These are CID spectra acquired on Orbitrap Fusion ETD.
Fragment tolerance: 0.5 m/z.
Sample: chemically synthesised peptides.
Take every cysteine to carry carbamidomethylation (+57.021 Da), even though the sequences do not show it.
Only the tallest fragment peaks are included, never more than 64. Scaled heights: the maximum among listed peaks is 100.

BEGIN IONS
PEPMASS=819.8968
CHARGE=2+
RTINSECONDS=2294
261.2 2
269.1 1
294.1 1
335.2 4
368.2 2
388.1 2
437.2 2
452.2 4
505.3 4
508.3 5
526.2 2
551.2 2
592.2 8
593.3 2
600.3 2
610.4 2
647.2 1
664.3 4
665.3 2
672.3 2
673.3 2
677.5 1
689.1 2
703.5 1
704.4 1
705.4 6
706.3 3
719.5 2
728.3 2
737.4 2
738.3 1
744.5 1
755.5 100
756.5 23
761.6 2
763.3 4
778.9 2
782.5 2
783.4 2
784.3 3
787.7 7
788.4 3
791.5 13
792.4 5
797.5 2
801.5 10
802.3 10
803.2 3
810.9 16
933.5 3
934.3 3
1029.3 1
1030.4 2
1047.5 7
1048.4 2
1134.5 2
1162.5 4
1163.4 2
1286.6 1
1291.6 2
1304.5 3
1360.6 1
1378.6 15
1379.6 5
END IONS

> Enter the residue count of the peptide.
It contains 15 residues.

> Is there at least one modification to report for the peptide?
Yes. To be listed: oxidation on M2.

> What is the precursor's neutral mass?
The value is 1637.779 Da, the product of (m/z − 1.00728) and 2.

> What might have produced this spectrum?
1) LM[+15.9949]SEDNIDLSGLSTK: 98%

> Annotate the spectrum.
y3 335.2; y5 505.3; y6 or b5 592.2; b6-NH3 689.1; y7 705.4; b6 706.3; y14++ 763.3; b7-H2O 801.5; b7-NH3 802.3; b7-NH3 iso1 803.2; p-H2O++ 810.9; y9 933.5; b8 934.3; b10 1134.5; y11 1162.5; y11 iso1 1163.4; b12 1304.5; y13 1378.6; y13 iso1 1379.6

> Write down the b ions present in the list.
b6, b8, b10 and b12.

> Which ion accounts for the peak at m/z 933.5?
The ion y9 accounts for m/z 933.5: the last 9 residues (IDLSGLSTK), charge 1+.

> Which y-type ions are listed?
y3, y5, y7, y9, y11, y13 and y14.